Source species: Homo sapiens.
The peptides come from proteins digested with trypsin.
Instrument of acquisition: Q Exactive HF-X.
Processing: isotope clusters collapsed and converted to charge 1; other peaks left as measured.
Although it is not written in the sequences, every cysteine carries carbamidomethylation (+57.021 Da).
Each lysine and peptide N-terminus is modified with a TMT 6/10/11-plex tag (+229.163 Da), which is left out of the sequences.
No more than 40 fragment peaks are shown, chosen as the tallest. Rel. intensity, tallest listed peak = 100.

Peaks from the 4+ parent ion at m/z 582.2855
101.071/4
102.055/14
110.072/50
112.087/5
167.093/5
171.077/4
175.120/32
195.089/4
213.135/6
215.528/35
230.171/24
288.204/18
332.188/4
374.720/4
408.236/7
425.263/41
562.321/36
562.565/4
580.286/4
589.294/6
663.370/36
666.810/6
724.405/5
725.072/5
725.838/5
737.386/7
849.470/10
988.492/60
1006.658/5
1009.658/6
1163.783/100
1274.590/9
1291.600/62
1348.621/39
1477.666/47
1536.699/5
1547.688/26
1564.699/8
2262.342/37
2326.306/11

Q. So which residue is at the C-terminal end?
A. Arginine (R)

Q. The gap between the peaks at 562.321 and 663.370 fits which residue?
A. The spacing comes out at 101.049. That corresponds to threonine (T), residue mass 101.048.

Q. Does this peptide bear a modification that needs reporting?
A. No, none to report.

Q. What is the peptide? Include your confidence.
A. REEQTDTSDGESVTHHIR
Estimated confidence: firm, 99%
Also possible: none close

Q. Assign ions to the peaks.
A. 101.071: Imm-Q; 102.055: Imm-E; 110.072: Imm-H; 112.087: Imm-R-NH3; 175.120: y1; 213.135: y3++; 230.171: cleaved tag; 288.204: y2; 332.188: y5++; 408.236: y3-NH3; 425.263: y3; 562.321: y4; 663.370: y5; 849.470: y7; 988.492: b6; 1291.600: b9; 1348.621: b10; 1477.666: b11; 1536.699: y14-H2O; 1564.699: b12

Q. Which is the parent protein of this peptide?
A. Guanine nucleotide-binding protein-like 1 (GNL1, P36915), residues 44 to 61.